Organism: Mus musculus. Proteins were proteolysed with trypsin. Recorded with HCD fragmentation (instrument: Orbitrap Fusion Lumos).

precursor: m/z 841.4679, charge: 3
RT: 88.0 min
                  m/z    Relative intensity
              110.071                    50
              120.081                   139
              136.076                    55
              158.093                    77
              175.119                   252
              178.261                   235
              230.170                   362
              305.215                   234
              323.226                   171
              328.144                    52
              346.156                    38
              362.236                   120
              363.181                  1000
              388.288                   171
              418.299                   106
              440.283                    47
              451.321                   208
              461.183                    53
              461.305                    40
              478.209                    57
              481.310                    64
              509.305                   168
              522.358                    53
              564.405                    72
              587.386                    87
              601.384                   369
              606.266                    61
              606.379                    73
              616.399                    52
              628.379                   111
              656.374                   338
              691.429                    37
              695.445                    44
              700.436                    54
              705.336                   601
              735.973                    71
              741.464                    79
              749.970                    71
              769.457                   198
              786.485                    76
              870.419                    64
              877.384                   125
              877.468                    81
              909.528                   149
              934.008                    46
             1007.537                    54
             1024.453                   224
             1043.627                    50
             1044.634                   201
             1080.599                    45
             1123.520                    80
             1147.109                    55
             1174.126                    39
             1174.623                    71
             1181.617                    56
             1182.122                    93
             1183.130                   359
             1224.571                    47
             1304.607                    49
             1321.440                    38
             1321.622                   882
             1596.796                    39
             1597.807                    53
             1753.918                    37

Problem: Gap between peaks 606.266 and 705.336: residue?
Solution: The gap comes to 99.070. The residue that fits is valine (V), residue mass 99.068.

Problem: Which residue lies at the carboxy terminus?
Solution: Arginine [R].

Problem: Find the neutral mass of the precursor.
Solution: It comes to 2521.382 Da, via (m/z − 1.00728) × 3.

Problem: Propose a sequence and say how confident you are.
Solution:
1) [+304.2071]-GFFIK[+304.2071]PTVFGDVQDGMR, 99%

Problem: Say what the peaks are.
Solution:
  175.119 y1
  363.181 y3
  478.209 y4
  606.266 y5
  705.336 y6
  877.384 y8
  1024.453 y9
  1123.520 y10
  1224.571 y11
  1321.622 y12
  1753.918 y13
  877.468 y13 2+
  934.008 y14 2+
  1007.537 y15 2+
  362.236 b1
  509.305 b2
  656.374 b3
  769.457 b4
  601.384 b5 2+
  700.436 b7 2+
  749.970 b8 2+
  909.528 b11 2+
  1080.599 b14 2+
  158.093 y1-NH3
  346.156 y3-NH3
  461.183 y4-NH3
  1304.607 y12-NH3
  691.429 b7-H2O 2+
  481.310 a2
  628.379 a3
  741.464 a4
  120.081 imm. F
  305.215 intact tag